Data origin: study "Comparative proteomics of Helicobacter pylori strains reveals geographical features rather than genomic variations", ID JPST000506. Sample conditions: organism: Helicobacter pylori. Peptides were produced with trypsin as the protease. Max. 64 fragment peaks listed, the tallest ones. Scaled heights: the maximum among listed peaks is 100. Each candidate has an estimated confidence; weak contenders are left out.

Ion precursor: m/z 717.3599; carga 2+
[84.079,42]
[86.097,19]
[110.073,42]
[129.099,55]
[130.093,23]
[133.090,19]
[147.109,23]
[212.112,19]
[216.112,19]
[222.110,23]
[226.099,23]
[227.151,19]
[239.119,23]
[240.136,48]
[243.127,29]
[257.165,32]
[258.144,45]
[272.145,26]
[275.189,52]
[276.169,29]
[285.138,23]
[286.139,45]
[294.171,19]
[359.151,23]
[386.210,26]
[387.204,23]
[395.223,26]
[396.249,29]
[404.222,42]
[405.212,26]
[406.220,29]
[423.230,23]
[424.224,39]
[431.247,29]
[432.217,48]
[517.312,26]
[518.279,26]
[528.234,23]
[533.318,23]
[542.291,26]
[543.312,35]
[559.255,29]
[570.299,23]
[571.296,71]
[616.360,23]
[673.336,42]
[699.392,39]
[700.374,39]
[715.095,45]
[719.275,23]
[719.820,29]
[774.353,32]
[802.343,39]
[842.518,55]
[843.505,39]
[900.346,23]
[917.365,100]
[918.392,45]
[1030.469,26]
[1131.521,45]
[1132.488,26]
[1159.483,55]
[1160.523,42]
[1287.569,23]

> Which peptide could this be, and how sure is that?
RC[+57.0215]IENEDIEKK, probability 0.90

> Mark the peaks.
84.079 = K-NH3 immonium | 86.097 = L/I immonium | 129.099 = y1-H2O | 147.109 = y1 | 387.204 = y3-NH3 | 517.312 = y4 | 559.255 = b4 | 802.343 = b6 | 900.346 = b7-NH3 | 917.365 = b7 | 1030.469 = b8 | 1159.483 = b9 | 1287.569 = b10

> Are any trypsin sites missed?
missed=2; after R1 and K10.

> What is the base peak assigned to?
The ion observed at m/z 917.365 is b7. It represents the first 7 residues (RCIENED), charge 1+.

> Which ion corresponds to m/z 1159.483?
The m/z 1159.483 peak is b9, meaning the first 9 residues (RCIENEDIE), charge 1+.